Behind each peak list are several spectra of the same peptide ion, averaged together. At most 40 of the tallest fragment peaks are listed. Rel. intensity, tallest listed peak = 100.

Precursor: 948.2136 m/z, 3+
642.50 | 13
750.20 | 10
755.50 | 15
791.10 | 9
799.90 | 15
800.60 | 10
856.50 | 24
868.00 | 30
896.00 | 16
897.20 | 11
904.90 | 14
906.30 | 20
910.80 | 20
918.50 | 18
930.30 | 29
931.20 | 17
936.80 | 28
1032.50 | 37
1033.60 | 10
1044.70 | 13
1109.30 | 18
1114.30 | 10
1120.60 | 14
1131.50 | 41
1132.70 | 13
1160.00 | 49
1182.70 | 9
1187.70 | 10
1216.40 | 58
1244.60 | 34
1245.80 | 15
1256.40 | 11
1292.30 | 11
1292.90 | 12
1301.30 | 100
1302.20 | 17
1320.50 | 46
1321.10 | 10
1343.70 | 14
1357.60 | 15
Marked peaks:
* 642.50 = b(18) 3+ or y(5)
* 755.50 = y(6)
* 791.10 = b(15)-H2O 2+
* 799.90 = b(15) 2+
* 856.50 = b(16) 2+
* 868.00 = y(23) 3+
* 896.00 = y(15) 2+
* 906.30 = b(17) 2+
* 910.80 = y(24) 3+
* 918.50 = y(7)
* 1032.50 = y(8)
* 1033.60 = y(8) isotope
* 1044.70 = b(19) 2+
* 1109.30 = y(19) 2+
* 1131.50 = y(9)
* 1132.70 = y(9) isotope
* 1160.00 = y(20) 2+
* 1182.70 = b(21) 2+
* 1216.40 = y(21) 2+
* 1244.60 = y(10)
* 1256.40 = b(22) 2+
* 1292.30 = y(23)-H2O 2+
* 1301.30 = y(23) 2+
* 1320.50 = b(23) 2+
* 1343.70 = y(11)
Candidate sequences:
- IQGLITNLAKKTSMVLVNYIYFKGK [confident, 99%]
Mods: none
Chemical formula: C133H220N32O34S
Matched intensity: 74%
Cleavages seen: 15 of 24
Source protein: Serine protease inhibitor A3N (Serpina3n, P09006)
Taxon: Rattus norvegicus

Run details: Sample origin: Rattus norvegicus. Fragmentation used: CID. Expect fragment mass errors of up to 0.5 m/z.